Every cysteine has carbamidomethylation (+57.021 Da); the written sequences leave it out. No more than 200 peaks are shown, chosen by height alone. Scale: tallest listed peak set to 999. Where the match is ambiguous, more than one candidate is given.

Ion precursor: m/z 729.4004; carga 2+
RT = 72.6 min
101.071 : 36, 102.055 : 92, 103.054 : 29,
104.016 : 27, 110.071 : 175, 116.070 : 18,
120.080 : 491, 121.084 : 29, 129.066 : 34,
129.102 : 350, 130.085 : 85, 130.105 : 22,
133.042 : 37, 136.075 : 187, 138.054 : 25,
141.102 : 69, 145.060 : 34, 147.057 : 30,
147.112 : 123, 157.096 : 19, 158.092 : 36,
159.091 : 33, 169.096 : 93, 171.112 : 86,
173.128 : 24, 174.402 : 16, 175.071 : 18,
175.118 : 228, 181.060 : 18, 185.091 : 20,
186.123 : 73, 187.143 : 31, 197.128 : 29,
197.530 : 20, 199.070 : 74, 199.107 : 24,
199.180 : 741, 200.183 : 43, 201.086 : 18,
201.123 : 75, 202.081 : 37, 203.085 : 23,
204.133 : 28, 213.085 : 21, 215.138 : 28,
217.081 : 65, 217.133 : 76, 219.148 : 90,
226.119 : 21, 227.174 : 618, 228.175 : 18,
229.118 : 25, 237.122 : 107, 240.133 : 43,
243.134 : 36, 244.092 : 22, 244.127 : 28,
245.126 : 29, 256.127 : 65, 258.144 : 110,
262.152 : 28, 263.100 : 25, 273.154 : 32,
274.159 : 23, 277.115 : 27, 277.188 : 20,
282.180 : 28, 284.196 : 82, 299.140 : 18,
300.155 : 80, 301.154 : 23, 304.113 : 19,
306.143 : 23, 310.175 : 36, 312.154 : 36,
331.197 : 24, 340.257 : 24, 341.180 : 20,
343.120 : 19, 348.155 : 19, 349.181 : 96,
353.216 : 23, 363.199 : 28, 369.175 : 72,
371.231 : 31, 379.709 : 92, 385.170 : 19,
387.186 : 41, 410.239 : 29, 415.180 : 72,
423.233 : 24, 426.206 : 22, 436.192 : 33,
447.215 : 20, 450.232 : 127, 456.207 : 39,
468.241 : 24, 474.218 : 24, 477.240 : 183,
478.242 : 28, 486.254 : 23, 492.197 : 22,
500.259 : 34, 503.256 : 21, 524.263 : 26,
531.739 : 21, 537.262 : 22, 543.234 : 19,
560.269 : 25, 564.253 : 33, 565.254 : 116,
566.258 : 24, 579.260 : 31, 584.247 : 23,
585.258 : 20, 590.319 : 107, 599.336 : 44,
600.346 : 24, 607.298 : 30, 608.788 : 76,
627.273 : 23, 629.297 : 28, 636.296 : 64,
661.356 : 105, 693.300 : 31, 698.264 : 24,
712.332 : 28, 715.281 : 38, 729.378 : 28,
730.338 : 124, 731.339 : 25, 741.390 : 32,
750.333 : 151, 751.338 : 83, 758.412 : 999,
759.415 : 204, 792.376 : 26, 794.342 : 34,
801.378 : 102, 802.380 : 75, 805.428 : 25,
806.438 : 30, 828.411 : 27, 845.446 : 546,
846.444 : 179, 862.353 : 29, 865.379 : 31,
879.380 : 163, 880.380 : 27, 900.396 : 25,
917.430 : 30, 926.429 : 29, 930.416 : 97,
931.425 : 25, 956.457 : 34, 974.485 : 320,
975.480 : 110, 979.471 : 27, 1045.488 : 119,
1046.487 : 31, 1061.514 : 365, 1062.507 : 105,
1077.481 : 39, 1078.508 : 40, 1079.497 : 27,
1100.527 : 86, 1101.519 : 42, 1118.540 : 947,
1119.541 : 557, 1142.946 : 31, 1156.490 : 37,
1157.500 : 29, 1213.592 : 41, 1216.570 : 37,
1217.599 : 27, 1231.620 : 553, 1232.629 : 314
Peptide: LLLGSESPAIQSSR [very high, 99%]
Modified residues: none | Elemental formula: C62H108N18O22 | Mass error: -1.6 ppm | Bonds covered: 12 of 13 | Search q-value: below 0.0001 | Protein match: aspartate transaminase (MEDL_51189, A0A8S3U0D9) | Species: Mytilus edulis | Observed mass: 1456.786 Da | Order not shown by the fragments: none
Fragment annotation:
  101.071 Imm-Q
  102.055 Imm-E
  141.102 internal PA-CO
  145.060 internal GS
  157.096 internal SP-CO
  158.092 y1-NH3
  169.096 internal PA
  171.112 internal LG
  175.071 internal SS
  175.118 y1
  185.091 internal SP
  199.070 internal SE-H2O
  199.180 a2
  200.183 a2 iso1
  217.081 internal SE
  227.174 b2
  228.175 b2 iso1
  240.133 internal LGS-H2O
  245.126 y2-NH3
  256.127 internal SPA
  258.144 internal LGS
  262.152 y2
  282.180 internal PAI
  284.196 internal LLG
  304.113 internal SES
  340.257 b3
  349.181 y3
  379.709 y7++
  385.170 internal ESPA
  387.186 internal LGSE
  410.239 internal PAIQ
  477.240 y4
  478.242 y4 iso1
  590.319 y5
  661.356 y6
  741.390 y7-NH3
  758.412 y7
  759.415 y7 iso1
  828.411 y8-NH3
  845.446 y8
  846.444 y8 iso1
  974.485 y9
  975.480 y9 iso1
  1061.514 y10
  1100.527 y11-H2O
  1118.540 y11
  1119.541 y11 iso1
  1231.620 y12
  1232.629 y12 iso1

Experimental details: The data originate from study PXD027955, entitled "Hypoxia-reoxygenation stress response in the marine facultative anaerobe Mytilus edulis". Species sampled: Mytilus edulis. The digesting enzyme was trypsin. Instrument | Q Exactive.